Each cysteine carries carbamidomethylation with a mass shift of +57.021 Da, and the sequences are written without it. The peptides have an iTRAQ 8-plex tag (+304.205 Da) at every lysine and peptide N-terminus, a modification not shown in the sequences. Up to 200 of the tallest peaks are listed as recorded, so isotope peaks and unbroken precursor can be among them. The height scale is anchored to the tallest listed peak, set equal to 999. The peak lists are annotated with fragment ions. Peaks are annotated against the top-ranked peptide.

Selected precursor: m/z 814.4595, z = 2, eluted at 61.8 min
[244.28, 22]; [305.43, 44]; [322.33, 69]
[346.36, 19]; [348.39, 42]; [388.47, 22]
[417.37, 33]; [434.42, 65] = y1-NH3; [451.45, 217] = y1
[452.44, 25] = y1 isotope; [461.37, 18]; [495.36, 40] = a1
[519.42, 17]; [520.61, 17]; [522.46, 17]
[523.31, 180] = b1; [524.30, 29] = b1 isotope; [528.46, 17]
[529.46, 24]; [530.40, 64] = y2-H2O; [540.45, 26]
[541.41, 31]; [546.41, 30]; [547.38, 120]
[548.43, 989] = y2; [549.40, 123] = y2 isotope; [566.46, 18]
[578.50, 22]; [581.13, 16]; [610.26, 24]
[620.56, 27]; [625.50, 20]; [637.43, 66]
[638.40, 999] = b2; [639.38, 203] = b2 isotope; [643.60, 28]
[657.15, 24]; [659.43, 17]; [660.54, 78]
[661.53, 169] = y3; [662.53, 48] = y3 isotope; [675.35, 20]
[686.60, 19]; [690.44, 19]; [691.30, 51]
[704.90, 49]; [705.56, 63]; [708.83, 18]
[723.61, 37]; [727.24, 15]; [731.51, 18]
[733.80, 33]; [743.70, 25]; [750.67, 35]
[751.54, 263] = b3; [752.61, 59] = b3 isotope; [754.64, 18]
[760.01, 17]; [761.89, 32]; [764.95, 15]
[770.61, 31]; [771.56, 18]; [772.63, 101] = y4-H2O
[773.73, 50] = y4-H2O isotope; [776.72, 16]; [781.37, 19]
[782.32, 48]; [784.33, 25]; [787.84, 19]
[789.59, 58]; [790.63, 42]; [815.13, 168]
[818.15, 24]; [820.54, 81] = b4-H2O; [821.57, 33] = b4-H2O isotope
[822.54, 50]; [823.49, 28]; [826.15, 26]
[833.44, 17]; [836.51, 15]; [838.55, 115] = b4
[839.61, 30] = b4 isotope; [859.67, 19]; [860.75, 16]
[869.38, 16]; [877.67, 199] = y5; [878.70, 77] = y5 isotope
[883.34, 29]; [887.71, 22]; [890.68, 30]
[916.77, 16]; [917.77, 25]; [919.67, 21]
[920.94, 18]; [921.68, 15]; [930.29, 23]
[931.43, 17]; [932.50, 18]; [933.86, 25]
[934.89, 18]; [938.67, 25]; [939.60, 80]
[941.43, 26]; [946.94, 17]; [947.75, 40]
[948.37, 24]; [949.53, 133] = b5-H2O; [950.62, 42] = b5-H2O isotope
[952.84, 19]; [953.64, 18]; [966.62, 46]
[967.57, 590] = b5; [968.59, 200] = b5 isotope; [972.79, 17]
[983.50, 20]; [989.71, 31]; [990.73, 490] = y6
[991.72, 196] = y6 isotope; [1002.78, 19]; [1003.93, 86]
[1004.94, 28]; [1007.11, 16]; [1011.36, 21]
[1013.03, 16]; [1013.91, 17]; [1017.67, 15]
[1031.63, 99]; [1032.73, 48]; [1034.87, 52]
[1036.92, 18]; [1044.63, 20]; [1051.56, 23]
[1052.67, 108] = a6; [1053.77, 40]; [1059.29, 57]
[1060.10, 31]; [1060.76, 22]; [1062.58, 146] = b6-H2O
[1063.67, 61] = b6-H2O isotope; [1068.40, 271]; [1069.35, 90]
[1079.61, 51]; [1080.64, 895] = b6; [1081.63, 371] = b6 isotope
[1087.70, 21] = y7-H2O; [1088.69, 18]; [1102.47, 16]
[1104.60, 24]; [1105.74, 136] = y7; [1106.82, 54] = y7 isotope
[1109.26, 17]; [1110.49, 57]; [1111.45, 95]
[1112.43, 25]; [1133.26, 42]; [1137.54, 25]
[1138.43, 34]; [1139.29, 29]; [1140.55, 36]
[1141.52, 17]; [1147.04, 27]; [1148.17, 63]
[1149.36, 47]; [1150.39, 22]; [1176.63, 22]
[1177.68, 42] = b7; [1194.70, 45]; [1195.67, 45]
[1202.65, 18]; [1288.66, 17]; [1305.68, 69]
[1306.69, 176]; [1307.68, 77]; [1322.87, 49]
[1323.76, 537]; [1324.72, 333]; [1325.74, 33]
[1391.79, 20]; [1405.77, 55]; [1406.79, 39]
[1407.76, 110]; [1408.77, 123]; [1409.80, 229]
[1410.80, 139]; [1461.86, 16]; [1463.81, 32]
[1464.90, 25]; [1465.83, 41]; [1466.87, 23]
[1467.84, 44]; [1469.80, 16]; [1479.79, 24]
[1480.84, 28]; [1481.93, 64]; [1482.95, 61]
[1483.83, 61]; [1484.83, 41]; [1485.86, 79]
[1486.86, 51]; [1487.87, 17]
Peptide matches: {"W[+31.9898]DLSELPK": "90%"}
Elemental formula: C60[13C]14H118N16[15N]2O22; Precursor error: -2.1 ppm; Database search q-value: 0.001; Order not fixed by the main ion series: none

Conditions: The analysed material came from Rattus rattus. Sample conditions: material: INS-1E insulinoma cells; strain: INS-1E. Enzymatic digestion was performed using trypsin. The spectra come from LTQ Orbitrap Velos, and fragmentation was by CID. Fragments were measured at unit resolution, so match them within 0.5 m/z.